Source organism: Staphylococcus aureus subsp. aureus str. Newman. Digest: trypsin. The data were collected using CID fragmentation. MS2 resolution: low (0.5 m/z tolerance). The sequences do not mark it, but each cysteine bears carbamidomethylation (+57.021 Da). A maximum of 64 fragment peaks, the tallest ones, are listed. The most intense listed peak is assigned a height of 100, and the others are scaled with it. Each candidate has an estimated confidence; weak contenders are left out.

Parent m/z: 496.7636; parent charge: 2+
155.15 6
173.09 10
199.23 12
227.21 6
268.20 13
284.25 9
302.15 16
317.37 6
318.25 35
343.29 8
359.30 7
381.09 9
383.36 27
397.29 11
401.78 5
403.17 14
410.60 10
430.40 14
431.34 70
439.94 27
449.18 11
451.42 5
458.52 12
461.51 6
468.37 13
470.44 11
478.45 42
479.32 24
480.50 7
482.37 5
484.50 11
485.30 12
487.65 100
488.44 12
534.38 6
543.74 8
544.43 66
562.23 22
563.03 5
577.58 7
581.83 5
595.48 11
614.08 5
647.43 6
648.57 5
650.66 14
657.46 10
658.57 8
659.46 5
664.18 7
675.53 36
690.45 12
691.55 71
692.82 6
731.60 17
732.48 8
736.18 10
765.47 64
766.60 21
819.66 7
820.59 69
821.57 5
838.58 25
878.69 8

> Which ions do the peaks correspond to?
| m/z | ion |
|---|---|
| 318.25 | y2 |
| 431.34 | y3 |
| 544.43 | y4 |
| 691.55 | y5 |
| 820.59 | y6 |
| 468.37 | y7^2+ |
| 173.09 | b2 |
| 302.15 | b3 |
| 449.18 | b4 |
| 562.23 | b5 |
| 675.53 | b6 |
| 838.58 | b7 |
| 284.25 | b3-H2O |
| 657.46 | b6-H2O |
| 534.38 | a5 |
| 647.43 | a6 |
| 487.65 | parent-H2O^2+ |
| 563.03 | b5 isotope |
| 821.57 | y6 isotope |

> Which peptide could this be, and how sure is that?
GDEFILYK[Label:13C(6)15N(2)] - secure, 99%